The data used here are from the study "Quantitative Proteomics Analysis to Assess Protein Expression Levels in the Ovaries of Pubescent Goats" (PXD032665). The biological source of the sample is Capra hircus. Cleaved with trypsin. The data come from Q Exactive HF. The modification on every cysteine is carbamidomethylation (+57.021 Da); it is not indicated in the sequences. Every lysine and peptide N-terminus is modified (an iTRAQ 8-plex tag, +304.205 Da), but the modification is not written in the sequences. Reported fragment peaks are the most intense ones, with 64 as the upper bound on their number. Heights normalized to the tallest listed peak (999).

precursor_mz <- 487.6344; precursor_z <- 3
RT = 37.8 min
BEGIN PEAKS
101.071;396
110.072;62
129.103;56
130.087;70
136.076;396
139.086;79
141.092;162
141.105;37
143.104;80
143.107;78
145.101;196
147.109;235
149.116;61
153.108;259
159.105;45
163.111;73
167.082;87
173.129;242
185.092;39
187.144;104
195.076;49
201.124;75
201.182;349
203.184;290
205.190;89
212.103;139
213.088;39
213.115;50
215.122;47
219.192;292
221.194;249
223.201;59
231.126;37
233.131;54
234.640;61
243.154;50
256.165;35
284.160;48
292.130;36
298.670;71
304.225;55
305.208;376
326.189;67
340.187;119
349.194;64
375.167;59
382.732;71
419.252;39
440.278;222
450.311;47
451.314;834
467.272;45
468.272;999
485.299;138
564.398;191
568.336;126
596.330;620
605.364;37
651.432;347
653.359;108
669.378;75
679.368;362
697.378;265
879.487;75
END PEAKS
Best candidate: YQTLSLK
Estimated probability: 99%
Other candidates: nothing close
Matched intensity: 52%
Bond coverage: 6 of 6
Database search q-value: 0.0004
Stretches of unproven order: none
Assignments:
| m/z | ion |
|---|---|
| 101.071 | Q immonium |
| 136.076 | Y immonium |
| 305.208 | whole tag |
| 440.278 | a1 |
| 451.314 | y1 |
| 468.272 | b1 |
| 564.398 | y2 |
| 568.336 | a2 |
| 596.330 | b2 |
| 651.432 | y3 |
| 669.378 | a3 |
| 679.368 | b3-18 |
| 697.378 | b3 |
| 879.487 | b5-18 |